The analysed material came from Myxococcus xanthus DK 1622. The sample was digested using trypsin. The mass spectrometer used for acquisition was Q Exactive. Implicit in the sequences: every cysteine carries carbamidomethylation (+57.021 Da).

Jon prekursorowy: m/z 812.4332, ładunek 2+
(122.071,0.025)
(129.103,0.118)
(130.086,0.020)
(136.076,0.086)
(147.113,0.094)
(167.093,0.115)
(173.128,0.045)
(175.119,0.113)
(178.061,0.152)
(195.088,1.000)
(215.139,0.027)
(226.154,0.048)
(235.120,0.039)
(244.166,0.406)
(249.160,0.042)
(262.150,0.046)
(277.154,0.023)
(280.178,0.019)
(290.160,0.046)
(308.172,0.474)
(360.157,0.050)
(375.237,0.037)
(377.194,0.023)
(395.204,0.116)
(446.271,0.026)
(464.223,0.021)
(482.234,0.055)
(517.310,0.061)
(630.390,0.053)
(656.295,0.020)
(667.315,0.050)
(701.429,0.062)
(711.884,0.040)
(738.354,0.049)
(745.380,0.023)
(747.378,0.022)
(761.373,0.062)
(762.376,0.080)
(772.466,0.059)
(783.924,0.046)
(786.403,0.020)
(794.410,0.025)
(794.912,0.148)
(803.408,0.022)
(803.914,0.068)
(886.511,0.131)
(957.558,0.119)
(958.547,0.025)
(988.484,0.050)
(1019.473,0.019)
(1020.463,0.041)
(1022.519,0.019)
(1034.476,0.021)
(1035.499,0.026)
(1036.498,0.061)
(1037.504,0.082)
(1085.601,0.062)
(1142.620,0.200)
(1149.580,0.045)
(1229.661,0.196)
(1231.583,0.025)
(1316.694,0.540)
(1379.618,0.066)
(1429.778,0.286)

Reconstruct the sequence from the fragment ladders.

The uncharged mass of the precursor at m/z 812.4332 (2+) is 1622.852 Da.

y series from the C-terminal end, starting value H2O + H+ (19.018):
y1 175.119: +156.101 = R
y2 262.150: +87.031 = S
y3 375.237: +113.087 = L/I
y4 446.271: +71.034 = A
y5 517.310: +71.039 = A
y6 630.390: +113.080 = L/I
y7 701.429: +71.039 = A
y8 772.466: +71.037 = A
y9 886.511: +114.045 = N
y10 957.558: +71.047 = A
y11 1085.601: +128.043 = Q
y12 1142.620: +57.019 = G
y13 1229.661: +87.041 = S
y14 1316.694: +87.033 = S
y15 1429.778: +113.084 = L/I
Remainder from the last y ion to MH+: 194.08 = a gap (could be G + H, in either order)

b ladder as read from the N-terminus, with a proton (1.007) as the base:
b2 195.088: +194.081 = a gap (could be G + H, in either order)
b3 308.172: +113.084 = L/I
b4 395.204: +87.032 = S
b5 482.234: +87.030 = S
b7 667.315: +185.081 = a gap (could be A + N, or G + Q, in either order)
b8 738.354: +71.039 = A

Putting the steps together: <gap 194.081>LSSGQANAALAALSR. This is not a full sequence. I and L are not distinguished.

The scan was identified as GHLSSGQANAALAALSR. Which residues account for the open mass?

GH weighs 194.080, for the gap of 194.081.
Calculated mass 1622.849 Da; observed 1622.852 Da.

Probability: 0.99
What each peak is: 175.119 [y1 +R], 262.150 [y2 +S], 375.237 [y3 +L], 446.271 [y4 +A], 517.310 [y5 +A], 630.390 [y6 +L], 701.429 [y7 +A], 772.466 [y8 +A], 886.511 [y9 +N], 957.558 [y10 +A], 1085.601 [y11 +Q], 1142.620 [y12 +G], 1229.661 [y13 +S], 1316.694 [y14 +S], 1429.778 [y15 +L], 783.924 [y16²⁺ +H], 195.088 [b2 +GH], 308.172 [b3 +L], 395.204 [b4 +S], 482.234 [b5 +S], 667.315 [b7 +GQ], 738.354 [b8 +A], 290.160 [b3-H2O], 377.194 [b4-H2O], 464.223 [b5-H2O], 167.093 [a2], 280.178 [a3], 803.914 [prec-NH3²⁺]